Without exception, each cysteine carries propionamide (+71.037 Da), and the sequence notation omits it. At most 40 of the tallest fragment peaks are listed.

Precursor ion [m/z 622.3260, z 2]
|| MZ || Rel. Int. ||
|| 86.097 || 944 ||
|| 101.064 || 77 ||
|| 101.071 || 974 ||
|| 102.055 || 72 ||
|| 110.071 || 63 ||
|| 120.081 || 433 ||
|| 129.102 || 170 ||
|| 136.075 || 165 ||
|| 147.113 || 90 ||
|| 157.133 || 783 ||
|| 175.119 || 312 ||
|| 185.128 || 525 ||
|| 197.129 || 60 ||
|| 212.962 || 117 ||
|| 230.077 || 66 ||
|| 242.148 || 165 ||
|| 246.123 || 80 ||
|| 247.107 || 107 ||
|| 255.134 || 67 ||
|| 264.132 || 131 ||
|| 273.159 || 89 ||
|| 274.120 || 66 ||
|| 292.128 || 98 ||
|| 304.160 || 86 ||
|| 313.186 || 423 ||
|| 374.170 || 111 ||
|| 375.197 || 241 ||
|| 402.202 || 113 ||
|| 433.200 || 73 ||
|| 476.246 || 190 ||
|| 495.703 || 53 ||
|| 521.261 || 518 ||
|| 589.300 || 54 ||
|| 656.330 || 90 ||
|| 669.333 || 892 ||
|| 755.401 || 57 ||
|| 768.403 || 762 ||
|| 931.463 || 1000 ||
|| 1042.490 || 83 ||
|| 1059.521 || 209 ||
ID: ALQYVFFAER
Chance of being right: 99%
Modified residues: none
Chemical formula: C60H86N14O15
Precursor mass error: -1.8 ppm
Intensity explained: 85%
Bond coverage: 7 of 9
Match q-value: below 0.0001
Protein match: Peroxisomal bifunctional enzyme (EHHADH, A0AAA9SND8)
Position in protein: 267-276
Protein's organism: Bos taurus
Observed mass: 1242.637 Da
Residues whose order the peaks leave open: A1-L2
Identified fragments:
  86.097 L/I immonium
  101.071 Q immonium
  102.055 E immonium
  120.081 F immonium
  136.075 Y immonium
  157.133 a2
  175.119 y1
  185.128 b2
  242.148 int. LQ
  264.132 int. QY-CO
  292.128 int. QY
  304.160 y2
  313.186 b3
  375.197 y3
  476.246 b4
  521.261 y8-H2O++
  669.333 y5
  768.403 y6
  931.463 y7
  1042.490 y8-NH3
  1059.521 y8

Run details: The biological material was derived from Bos taurus. Experimental condition: strain: German Holstein; material: kidney cortex and medulla; medium: total mixed ration, 15% crude protein. Protein digestion was performed with trypsin. Measurements were performed with Q Exactive HF as the instrument.